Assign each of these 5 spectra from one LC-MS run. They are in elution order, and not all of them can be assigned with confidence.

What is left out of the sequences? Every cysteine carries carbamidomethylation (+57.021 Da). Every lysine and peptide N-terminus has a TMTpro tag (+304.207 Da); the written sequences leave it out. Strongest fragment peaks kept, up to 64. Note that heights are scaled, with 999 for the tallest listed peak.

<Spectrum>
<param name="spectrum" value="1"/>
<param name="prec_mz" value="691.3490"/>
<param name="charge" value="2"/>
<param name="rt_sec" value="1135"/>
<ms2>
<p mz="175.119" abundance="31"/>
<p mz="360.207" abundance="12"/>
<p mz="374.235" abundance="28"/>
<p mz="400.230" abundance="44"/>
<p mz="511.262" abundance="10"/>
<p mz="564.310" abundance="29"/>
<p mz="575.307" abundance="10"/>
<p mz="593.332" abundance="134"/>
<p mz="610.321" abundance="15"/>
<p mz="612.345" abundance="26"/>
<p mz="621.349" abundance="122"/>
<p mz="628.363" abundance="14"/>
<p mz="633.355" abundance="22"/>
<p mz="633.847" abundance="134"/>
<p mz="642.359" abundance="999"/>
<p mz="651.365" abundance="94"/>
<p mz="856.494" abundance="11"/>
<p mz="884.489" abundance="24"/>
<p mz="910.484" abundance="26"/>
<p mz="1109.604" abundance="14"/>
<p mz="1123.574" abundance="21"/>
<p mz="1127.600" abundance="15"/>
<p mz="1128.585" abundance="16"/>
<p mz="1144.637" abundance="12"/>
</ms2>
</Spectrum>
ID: S(+79.97)PQREPQR (prob. 0.90)
Matched intensity: 62%
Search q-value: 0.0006
Organism: Homo sapiens
Fragment annotation: y1 at 175.119; y3 at 400.230; y7 at 910.484; y4-H2O at 511.262; b5-H3PO4 at 884.489; b7-H3PO4 at 1109.604; precursor-H3PO4(2+) at 642.359

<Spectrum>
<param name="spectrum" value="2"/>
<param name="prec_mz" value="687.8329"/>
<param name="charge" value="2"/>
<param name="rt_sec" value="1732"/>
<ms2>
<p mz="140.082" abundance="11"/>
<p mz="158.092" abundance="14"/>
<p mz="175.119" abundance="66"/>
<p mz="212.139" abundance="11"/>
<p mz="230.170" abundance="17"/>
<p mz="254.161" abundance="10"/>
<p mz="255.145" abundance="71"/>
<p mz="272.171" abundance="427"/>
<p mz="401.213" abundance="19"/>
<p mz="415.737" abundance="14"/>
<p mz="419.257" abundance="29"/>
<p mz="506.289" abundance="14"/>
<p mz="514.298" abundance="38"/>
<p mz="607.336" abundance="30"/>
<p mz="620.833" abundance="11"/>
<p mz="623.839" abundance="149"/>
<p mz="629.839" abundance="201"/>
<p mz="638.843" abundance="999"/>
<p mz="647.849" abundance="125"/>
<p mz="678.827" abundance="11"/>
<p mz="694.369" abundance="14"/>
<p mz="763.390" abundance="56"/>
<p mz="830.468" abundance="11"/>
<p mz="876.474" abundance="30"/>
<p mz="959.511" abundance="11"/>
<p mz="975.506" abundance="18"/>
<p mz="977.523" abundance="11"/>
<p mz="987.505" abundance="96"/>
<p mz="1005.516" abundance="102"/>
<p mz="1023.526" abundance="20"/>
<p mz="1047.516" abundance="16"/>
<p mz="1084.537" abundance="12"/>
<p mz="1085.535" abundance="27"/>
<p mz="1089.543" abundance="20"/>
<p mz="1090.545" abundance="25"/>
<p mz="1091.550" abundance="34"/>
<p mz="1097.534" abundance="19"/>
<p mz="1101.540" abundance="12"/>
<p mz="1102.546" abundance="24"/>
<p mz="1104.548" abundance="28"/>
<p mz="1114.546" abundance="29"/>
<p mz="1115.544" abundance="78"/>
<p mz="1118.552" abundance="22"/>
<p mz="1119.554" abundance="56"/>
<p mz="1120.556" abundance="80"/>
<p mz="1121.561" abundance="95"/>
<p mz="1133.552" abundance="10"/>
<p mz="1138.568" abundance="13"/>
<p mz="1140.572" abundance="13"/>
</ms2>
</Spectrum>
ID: NSTSS(+79.97)IEPR (prob. 0.95)
Matched intensity: 59%
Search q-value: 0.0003
Fragment annotation: y1 at 175.119; y2 at 272.171; y3 at 401.213; y4 at 514.298; b1 at 419.257; b2 at 506.289; b3 at 607.336; b4 at 694.369; y1-NH3 at 158.092; y2-H2O at 254.161; y2-NH3 at 255.145; b5-H3PO4 at 763.390; b6-H3PO4 at 876.474; b7-H3PO4 at 1005.516; precursor-H3PO4(2+) at 638.843; precursor-H2O(2+) at 678.827

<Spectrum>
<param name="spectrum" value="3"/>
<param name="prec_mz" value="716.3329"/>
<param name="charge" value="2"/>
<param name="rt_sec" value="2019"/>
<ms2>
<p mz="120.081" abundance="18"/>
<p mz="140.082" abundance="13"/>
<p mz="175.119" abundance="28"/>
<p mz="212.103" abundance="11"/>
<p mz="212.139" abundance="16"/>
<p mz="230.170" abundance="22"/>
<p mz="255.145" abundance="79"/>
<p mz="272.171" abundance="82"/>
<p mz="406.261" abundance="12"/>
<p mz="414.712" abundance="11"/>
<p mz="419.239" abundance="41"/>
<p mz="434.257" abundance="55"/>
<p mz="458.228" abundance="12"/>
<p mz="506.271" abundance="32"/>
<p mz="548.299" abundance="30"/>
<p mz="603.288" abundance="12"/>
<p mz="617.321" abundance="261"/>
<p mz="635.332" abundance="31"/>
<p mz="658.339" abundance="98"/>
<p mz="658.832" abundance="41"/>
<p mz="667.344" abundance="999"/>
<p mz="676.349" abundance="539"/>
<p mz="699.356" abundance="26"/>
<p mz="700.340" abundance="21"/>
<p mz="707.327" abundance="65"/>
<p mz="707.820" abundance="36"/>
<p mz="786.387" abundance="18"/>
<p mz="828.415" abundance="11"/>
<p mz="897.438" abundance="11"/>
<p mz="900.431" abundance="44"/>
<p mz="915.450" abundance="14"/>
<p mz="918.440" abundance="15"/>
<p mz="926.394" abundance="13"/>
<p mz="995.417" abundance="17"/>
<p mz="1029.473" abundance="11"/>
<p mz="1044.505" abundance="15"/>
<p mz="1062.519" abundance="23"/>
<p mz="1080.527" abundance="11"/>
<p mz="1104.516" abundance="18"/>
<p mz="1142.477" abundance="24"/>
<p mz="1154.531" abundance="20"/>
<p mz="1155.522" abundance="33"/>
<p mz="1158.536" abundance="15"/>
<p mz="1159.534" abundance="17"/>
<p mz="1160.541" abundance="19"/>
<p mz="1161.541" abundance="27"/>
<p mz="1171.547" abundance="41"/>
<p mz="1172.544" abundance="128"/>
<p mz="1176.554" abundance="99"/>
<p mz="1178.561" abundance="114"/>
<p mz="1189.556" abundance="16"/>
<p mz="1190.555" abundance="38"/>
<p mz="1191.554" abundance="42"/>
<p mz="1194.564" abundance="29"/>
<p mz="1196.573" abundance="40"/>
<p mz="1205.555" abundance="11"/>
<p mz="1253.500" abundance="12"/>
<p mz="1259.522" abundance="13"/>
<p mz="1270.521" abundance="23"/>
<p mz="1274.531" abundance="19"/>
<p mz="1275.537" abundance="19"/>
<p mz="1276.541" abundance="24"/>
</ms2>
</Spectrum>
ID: ENS(+79.97)PNSFPR (prob. 0.99)
Matched intensity: 54%
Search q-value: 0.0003
Organism: Homo sapiens
Fragment annotation: y1 at 175.119; y2 at 272.171; y3 at 419.239; y4 at 506.271; b1 at 434.257; b2 at 548.299; b5 at 926.394; y2-NH3 at 255.145; y5-NH3 at 603.288; y6-H2O at 699.356; y6-NH3 at 700.340; y7-H3PO4 at 786.387; y8-H3PO4 at 900.431; b3-H3PO4 at 617.321; b5-H3PO4 at 828.415; b6-H3PO4 at 915.450; b6-H2O at 995.417; b7-H3PO4 at 1062.519; b7-H2O at 1142.477; a1 at 406.261; precursor-H3PO4(2+) at 667.344; precursor-H2O(2+) at 707.327; precursor-NH3(2+) at 707.820; int PN at 212.103; imm F at 120.081

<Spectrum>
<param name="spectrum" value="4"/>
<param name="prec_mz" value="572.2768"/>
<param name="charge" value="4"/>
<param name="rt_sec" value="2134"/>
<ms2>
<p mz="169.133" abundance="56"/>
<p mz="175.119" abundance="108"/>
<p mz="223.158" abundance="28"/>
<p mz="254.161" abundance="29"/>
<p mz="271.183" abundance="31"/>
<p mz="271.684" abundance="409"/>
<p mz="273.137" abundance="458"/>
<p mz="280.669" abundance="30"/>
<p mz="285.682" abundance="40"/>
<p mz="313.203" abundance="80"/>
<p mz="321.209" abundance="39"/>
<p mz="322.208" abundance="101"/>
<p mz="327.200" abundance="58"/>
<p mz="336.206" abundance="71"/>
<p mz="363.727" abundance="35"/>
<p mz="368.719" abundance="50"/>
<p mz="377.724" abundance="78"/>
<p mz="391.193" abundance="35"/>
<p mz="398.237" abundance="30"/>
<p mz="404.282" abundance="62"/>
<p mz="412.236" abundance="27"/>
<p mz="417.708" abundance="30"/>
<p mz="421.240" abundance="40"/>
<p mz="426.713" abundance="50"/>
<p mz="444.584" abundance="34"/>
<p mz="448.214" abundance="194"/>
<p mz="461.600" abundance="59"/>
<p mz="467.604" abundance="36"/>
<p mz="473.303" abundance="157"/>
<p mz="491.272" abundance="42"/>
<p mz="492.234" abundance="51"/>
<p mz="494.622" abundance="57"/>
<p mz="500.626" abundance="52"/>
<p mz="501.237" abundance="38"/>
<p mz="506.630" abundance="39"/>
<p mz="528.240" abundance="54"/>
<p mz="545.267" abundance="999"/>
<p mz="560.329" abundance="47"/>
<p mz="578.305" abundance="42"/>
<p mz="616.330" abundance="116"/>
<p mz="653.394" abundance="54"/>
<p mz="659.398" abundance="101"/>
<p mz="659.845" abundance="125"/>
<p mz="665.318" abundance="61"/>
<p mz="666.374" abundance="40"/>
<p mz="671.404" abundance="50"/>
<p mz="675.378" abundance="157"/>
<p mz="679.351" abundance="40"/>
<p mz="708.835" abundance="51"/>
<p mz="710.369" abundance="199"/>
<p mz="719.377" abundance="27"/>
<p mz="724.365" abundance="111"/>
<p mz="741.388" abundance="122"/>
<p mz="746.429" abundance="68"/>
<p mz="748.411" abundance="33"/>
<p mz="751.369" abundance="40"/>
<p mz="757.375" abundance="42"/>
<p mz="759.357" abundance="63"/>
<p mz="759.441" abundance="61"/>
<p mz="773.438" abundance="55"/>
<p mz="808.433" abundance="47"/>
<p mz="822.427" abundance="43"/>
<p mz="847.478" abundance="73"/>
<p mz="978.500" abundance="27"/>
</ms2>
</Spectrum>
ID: VS(+79.97)PTTSPRPAS(+79.97)PVPGSER (prob. 0.98)
Matched intensity: 55%
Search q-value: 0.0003
Organism: Homo sapiens
Fragment annotation: y1 at 175.119; y3 at 391.193; y4 at 448.214; y5 at 545.267; y5(2+) at 273.137; y7 at 741.388; y12(2+) at 665.318; y13(2+) at 708.835; y14(2+) at 759.357; b1 at 404.282; y5-NH3 at 528.240; y7-NH3 at 724.365; y10-H3PO4 at 978.500; y12-H3PO4(2+) at 616.330; y13-H3PO4(2+) at 659.845; y14-H3PO4(2+) at 710.369; b2-H3PO4 at 473.303; b4-H3PO4 at 671.404; b4-H2O at 751.369; b13-H3PO4(2+) at 822.427; int PR at 254.161

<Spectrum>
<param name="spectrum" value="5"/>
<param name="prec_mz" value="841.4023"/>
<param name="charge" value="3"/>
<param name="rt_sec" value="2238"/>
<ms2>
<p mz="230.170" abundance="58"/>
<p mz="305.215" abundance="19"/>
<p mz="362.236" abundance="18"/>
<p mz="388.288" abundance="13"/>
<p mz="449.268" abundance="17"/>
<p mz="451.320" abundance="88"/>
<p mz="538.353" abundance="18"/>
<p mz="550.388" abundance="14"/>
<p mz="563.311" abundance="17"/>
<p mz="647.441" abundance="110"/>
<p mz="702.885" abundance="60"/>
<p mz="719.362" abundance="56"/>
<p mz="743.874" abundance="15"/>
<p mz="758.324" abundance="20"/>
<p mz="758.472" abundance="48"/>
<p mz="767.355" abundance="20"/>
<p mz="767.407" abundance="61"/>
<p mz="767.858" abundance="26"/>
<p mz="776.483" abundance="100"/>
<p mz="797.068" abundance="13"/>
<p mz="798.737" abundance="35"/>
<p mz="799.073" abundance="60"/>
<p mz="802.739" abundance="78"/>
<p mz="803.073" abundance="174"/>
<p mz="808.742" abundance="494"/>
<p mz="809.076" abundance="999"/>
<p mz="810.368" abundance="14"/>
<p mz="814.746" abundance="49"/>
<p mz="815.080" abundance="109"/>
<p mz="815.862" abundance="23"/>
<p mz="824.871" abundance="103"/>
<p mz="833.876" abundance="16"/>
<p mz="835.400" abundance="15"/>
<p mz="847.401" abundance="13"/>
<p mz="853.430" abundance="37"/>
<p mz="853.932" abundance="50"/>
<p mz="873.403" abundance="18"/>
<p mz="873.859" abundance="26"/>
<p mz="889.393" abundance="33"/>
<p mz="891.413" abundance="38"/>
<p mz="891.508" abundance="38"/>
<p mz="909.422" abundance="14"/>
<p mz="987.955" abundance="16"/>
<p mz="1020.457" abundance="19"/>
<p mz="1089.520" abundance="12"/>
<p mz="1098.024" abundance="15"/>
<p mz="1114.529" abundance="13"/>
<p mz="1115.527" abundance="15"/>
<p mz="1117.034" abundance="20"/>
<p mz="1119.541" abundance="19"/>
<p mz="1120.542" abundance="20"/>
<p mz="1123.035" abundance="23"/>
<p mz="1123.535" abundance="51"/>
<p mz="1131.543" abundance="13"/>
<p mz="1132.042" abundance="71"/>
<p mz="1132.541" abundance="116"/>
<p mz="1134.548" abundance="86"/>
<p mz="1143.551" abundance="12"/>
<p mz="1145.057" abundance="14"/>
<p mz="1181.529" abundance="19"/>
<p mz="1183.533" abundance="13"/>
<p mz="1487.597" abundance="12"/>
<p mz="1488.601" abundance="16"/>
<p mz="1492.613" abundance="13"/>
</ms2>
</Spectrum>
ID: GSGGSS(+79.97)GDELREDDEPVK (prob. 0.55); GSGGS(+79.97)SGDELREDDEPVK (prob. 0.40)
Organism: Homo sapiens
Fragment annotation (top candidate): y1 at 451.320; y2 at 550.388; y3 at 647.441; y4 at 776.483; y5 at 891.508; y9(2+) at 702.885; y10(2+) at 767.407; y12(2+) at 853.430; b1 at 362.236; b2 at 449.268; b4 at 563.311; b14(2+) at 873.859; y4-H2O at 758.472; b6-H3PO4 at 719.362; b8-H3PO4 at 891.413; b9-H3PO4 at 1020.457; b13-H3PO4(2+) at 767.355; b14-H3PO4(2+) at 824.871; b15-H3PO4(2+) at 889.393; precursor-H3PO4(3+) at 808.742; precursor-H2O(3+) at 835.400; whole tag at 305.215; b13-H3PO4(2+) 13C at 767.858; precursor-H3PO4(3+) 13C at 809.076; y12(2+) 13C at 853.932

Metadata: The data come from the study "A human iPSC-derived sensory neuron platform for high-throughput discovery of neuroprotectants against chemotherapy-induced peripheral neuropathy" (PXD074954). The sample was sourced from Homo sapiens. Sample details: run type: fraction series; extract: Fe-NTA phosphopeptide enrichment; fraction: 7. Proteolytic enzyme: trypsin. Instrument: Orbitrap Ascend; fragmentation: HCD.